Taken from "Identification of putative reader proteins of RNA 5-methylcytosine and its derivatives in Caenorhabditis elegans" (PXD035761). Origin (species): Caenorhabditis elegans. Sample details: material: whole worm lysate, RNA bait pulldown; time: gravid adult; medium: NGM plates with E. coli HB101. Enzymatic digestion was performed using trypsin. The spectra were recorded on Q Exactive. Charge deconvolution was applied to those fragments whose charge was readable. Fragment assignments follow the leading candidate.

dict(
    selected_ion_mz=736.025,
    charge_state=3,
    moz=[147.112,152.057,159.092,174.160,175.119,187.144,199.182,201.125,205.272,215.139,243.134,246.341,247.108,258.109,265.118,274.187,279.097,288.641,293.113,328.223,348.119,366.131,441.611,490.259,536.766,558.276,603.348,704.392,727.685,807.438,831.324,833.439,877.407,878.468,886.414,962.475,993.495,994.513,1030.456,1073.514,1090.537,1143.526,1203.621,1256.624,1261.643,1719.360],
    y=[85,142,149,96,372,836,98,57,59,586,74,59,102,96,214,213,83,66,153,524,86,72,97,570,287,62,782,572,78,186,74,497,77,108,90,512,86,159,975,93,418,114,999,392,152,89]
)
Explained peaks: {"y1": 175.119, "y2": 274.187, "y4": 490.259, "y5": 603.348, "y6": 704.392, "y7": 833.439, "y8": 962.475, "y9": 1090.537, "y10": 1203.621, "b2": 243.134, "y9-17": 1073.514, "y9-18^2": 536.766, "a2": 215.139, "int(LS)": 201.125, "int(QE)": 258.109}
Rank 1: IEDGNNFGVGIQEETLSEVR, 0.99
Mods: none | Elemental formula: C93H148N26O36 | Theoretical neutral mass: 2205.0550 Da | Bonds covered: 10 of 19 | Source protein: Proteasome activator complex subunit 3 (psme-3, Q95PZ7) | Residues: 141-160 | Organism: Caenorhabditis elegans | Residues the ladder does not order: I1-E2, D3-G10, S17-E18